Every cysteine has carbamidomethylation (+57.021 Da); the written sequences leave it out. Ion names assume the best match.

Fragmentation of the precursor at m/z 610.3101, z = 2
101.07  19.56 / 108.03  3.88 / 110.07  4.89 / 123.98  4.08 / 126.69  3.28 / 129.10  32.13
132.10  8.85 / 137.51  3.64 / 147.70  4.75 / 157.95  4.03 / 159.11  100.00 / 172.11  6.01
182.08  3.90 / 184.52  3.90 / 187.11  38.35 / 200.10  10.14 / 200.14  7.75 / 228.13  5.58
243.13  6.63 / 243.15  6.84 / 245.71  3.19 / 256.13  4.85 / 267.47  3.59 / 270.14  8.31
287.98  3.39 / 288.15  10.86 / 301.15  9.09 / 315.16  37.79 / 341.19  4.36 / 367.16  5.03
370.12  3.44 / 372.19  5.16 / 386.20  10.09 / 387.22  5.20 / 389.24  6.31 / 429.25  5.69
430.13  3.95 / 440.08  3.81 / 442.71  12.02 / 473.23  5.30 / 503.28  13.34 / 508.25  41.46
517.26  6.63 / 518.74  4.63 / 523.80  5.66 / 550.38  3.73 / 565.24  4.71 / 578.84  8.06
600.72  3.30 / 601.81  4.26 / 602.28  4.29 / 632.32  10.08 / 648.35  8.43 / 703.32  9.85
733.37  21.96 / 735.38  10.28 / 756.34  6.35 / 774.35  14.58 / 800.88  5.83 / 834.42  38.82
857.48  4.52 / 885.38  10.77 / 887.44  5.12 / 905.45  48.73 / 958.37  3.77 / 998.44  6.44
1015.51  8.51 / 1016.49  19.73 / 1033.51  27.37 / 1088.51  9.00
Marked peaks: 159.11 a2 | 905.45 y8 | 508.25 y9-H2O++ | 834.42 y7 | 187.11 b2 | 315.16 b3 | 1033.51 y9 | 733.37 y6 | 1016.49 y9-NH3 | 101.07 immonium Q | 503.28 y4 | 200.10 int(QA) | 386.20 b4 | 632.32 y5 | 301.15 int(QAT) | 1088.51 b10 | 132.10 y1 | 1015.51 y9-H2O | 200.14 int(VQ-CO) | 243.13 y2-H2O | 517.26 y9++ | 389.24 y3 | 172.11 int(QA-CO) | 228.13 int(VQ) | 473.23 int(TENK) | 372.19 int(ENK) | 887.44 y8-H2O
ID: SVQATTENKEL
Posterior probability: 99%
Alternatives: none found
Modified residues: none
Formula: C50H86N14O21
Monoisotopic mass: 1218.6092 Da
Precursor mass error: -2.9 ppm
Intensity explained: 66%
Protein: Delta(3,5)-Delta(2,4)-dienoyl-CoA isomerase, mitochondrial (ECH1, Q13011)
Protein positions: 310-320
Organism: Homo sapiens
Order not shown by the fragments: S1-V2, K9-E10

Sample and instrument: Organism(s): Homo sapiens. These are HCD spectra.